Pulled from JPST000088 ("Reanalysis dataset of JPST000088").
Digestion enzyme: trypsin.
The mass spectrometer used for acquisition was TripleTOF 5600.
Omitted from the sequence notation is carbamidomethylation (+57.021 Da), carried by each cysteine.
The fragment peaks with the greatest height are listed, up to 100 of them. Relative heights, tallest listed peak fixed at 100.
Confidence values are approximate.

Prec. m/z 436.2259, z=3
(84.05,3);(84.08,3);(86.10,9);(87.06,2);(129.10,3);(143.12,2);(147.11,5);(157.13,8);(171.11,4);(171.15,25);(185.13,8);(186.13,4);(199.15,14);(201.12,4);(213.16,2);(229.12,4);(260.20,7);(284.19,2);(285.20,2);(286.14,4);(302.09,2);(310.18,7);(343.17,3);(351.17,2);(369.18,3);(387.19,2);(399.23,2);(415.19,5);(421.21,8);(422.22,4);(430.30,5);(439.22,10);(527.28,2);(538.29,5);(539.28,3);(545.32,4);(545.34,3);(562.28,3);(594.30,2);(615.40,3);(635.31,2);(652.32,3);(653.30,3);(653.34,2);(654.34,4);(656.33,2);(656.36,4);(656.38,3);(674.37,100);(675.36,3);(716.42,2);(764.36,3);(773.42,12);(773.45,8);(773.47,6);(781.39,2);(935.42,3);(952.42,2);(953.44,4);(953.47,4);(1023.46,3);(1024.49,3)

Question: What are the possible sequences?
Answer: AIVAGDQNVEYK, probability 0.99

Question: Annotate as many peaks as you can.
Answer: 147.11 -> y1 +K, 310.18 -> y2 +Y, 439.22 -> y3 +E, 538.29 -> y4 +V, 652.32 -> y5 +N, 952.42 -> y8 +GDQ, 1023.46 -> y9 +A, 185.13 -> b2 +AI, 527.28 -> b6, 129.10 -> y1-H2O, 421.21 -> y3-H2O, 635.31 -> y5-NH3, 935.42 -> y8-NH3, 157.13 -> a2, 84.05 -> imm(E-H2O), 84.08 -> imm(K-NH3), 86.10 -> imm(L/I), 87.06 -> imm(N)

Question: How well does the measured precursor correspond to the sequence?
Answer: Error -0.5 ppm vs. calculated m/z 436.2261.